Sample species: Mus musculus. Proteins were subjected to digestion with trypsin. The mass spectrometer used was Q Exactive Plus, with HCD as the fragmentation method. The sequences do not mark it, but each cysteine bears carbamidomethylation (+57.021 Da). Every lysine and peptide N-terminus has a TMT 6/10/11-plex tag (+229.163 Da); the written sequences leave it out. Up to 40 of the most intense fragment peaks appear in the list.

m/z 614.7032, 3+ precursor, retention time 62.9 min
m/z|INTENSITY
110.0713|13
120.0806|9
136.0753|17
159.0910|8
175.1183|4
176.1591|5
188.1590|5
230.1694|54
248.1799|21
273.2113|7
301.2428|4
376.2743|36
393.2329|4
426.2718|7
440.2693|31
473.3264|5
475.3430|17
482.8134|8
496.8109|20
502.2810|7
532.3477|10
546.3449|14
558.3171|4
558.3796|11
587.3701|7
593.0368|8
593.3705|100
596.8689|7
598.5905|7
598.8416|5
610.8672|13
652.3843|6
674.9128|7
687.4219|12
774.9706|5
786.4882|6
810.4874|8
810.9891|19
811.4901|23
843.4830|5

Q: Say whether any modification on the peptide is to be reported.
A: Yes, this peptide has oxidation on M7.

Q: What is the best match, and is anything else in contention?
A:
#1 YKELVEM(ox)VK 99%

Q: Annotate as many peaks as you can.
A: [(136.0753, "imm. Y"), (230.1694, "tag ion"), (376.2743, "y1+"), (393.2329, "b1+"), (440.2693, "b3++"), (475.3430, "y2+"), (496.8109, "b4++"), (546.3449, "b5++"), (558.3796, "y3-CH4SO+"), (593.3705, "precursor-CH4SO+++"), (610.8672, "b6++"), (687.4219, "y4-CH4SO+"), (786.4882, "y5-CH4SO+")]

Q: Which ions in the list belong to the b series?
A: b1, b3, b4, b5 and b6.

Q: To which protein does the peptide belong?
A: DnaJ homolog subfamily C member 2 (Dnajc2, P54103), residues 596 to 604.